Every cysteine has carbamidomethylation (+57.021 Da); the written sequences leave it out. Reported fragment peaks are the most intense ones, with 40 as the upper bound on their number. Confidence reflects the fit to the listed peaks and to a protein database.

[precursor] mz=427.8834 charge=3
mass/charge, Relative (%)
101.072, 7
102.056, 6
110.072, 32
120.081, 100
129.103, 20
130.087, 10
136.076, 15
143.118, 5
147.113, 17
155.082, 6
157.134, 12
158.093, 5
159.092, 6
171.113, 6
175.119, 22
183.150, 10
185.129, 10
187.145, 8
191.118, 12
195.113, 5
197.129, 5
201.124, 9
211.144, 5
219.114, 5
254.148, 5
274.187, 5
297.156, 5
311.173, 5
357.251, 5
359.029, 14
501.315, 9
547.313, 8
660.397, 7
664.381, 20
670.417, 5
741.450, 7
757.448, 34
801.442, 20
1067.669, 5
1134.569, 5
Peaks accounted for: 175.119 (y1 +R), 501.315 (y4 +VNL), 664.381 (y5 +Y), 801.442 (y6 +H), 1134.569 (y9 +AFD), 219.114 (b2 +FA), 158.093 (y1-NH3), 191.118 (a2), 110.072 (H immonium), 120.081 (F immonium), 136.076 (Y immonium)
Putative peptide: FAFDHYVNLR
Estimated confidence: 99%
Chemical formula: C61H84N16O15; Calculated monoisotopic mass: 1280.6302 Da; Precursor mass error: -1.4 ppm; Bond coverage: 6 of 9; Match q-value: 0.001; From protein: 3-isopropylmalate dehydrogenase (leuB, A0ABY3Z2S9); Order not fixed by the main ion series: F3-D4, V7-L9

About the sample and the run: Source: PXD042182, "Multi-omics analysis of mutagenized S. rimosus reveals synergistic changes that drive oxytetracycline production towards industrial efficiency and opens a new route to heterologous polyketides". The sample derives from Streptomyces rimosus subsp. rimosus. The sample: material: cells. The digest was prepared with trypsin. The mass spectrometer used for acquisition was Q Exactive HF. Processing: isotope clusters collapsed and converted to charge 1; other peaks left as measured.